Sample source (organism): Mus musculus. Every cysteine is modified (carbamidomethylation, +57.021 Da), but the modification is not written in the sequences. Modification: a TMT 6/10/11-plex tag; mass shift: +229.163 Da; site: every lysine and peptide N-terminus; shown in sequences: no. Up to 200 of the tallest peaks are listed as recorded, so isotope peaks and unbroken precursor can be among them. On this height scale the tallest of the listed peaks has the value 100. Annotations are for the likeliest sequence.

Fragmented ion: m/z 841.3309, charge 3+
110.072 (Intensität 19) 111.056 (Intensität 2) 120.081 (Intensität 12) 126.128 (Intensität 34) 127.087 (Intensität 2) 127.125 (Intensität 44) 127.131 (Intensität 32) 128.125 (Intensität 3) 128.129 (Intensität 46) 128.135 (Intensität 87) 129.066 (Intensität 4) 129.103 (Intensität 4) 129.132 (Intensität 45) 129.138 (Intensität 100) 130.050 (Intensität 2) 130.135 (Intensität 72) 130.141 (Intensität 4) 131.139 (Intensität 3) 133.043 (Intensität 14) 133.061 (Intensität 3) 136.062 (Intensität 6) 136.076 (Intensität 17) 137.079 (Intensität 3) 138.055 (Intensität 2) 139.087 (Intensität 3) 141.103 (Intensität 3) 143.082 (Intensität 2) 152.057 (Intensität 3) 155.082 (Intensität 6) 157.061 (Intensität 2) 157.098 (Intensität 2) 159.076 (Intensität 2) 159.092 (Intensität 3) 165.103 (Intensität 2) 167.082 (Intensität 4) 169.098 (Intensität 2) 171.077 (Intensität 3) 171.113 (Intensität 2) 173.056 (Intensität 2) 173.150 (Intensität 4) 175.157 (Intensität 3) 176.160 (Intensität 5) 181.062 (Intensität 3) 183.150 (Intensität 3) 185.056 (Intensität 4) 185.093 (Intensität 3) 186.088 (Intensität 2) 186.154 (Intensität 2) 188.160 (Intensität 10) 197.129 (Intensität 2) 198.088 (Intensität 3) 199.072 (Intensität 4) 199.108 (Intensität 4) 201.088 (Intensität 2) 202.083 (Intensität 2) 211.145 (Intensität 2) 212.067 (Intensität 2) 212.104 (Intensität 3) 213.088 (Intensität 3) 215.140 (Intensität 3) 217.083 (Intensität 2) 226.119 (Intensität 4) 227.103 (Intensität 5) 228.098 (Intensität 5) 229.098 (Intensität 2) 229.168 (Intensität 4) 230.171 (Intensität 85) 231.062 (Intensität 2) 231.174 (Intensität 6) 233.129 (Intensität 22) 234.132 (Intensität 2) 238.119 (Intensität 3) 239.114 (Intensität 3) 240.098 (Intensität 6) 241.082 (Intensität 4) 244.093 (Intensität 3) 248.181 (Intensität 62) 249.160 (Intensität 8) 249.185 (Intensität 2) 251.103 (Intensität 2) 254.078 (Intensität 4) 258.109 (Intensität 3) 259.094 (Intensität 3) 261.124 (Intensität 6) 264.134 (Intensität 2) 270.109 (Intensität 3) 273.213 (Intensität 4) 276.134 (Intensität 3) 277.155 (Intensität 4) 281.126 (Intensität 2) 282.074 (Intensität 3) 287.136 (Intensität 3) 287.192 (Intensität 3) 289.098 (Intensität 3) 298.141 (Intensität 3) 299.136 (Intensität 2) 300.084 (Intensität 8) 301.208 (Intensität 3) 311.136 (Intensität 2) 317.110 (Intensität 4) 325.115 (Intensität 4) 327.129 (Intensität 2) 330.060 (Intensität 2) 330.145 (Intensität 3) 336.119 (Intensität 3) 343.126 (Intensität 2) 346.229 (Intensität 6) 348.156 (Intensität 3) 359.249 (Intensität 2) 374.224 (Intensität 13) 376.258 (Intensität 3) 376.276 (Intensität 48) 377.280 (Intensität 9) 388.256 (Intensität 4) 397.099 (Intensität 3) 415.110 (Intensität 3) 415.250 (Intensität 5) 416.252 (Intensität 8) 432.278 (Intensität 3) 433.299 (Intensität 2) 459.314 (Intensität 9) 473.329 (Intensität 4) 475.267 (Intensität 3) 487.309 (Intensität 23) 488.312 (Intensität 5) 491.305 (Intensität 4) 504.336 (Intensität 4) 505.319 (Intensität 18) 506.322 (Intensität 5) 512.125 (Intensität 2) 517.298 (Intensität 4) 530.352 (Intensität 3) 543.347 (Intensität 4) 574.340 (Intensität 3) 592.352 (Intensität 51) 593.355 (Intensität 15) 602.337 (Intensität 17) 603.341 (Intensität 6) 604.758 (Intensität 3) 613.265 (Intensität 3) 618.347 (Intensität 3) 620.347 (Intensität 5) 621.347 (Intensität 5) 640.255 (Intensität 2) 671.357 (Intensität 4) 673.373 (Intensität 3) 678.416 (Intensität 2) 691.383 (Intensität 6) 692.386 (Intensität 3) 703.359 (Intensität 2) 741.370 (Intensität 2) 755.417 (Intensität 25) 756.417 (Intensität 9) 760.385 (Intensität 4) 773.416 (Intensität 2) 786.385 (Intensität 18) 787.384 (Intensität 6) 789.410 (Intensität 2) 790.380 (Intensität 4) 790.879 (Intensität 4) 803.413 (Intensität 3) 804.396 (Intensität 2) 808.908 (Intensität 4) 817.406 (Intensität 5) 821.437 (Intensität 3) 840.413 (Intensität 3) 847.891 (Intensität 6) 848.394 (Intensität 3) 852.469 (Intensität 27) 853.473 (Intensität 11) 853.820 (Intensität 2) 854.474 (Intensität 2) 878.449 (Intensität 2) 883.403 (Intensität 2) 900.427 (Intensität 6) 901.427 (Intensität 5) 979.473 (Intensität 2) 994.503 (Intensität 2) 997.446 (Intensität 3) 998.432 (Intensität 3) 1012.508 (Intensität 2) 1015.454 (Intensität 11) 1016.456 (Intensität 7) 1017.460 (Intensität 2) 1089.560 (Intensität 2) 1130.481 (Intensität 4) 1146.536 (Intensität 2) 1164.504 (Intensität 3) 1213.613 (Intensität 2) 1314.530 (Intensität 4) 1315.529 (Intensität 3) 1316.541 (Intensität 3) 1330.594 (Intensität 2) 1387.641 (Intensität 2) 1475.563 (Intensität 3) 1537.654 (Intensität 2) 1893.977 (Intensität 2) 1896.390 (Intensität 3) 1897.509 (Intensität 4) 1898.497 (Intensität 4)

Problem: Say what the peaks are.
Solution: y_1 +K = 376.276, y_2 +E = 505.319, y_3 +S = 592.352, y_4 +Y = 755.417, y_5 +P = 852.469, y_6 +C = 1012.508, b_1 +G = 287.192, b_2 +S = 374.224, b_3 +L = 487.309, b_4 +D = 602.337, y_1-17 = 359.249, y_3-18 = 574.340, b_5-98 = 671.357, b_6-98 = 786.385, b_7-98 = 900.427, b_8-98 = 1015.454, b_9-98 = 1130.481, a_2 = 346.229, a_3 = 459.314, internal PYS-18 = 330.145, internal PYS = 348.156, imm(C(cam)) = 133.043, imm(Y) = 136.076, whole tag = 230.171, tag reporter = 126.128, tag reporter = 127.125, tag reporter = 127.131, tag reporter = 128.125, tag reporter = 128.129, tag reporter = 128.135, tag reporter = 129.132, tag reporter = 129.138, tag reporter = 130.135, tag reporter = 130.141, tag reporter = 131.139, imm(Y)+i = 137.079, whole tag+i = 231.174, y_1+i = 377.280, b_3+i = 488.312, y_2+i = 506.322, y_3+i = 593.355, b_4+i = 603.341, y_4+i = 756.417, b_6-98+i = 787.384, y_5+i = 853.473, y_5+2i = 854.474, b_7-98+i = 901.427, b_8-98+i = 1016.456, b_8-98+2i = 1017.460

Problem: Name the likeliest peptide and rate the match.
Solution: GSLDS[Phospho]DNDDS[Phospho]DCPYSEK
Assignment confidence: 0.99